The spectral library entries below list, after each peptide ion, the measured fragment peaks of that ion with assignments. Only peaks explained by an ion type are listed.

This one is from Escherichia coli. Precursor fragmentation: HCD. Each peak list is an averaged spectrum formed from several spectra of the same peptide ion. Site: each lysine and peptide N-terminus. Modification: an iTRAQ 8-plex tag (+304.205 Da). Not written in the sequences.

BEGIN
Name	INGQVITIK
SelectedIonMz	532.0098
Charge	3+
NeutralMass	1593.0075
(101.072,12) [immonium Q],(305.212,69) [tag ion],(418.296,58) [b1+],(451.319,100) [y1+],(564.403,28) [y2+]
(589.363,20) [b3+],(665.451,41) [y3+],(689.427,17) [a4+],(717.422,96) [b4+],(778.543,8) [y4+]
(788.494,9) [a5+],(816.491,38) [b5+]
END
Confidence: 99%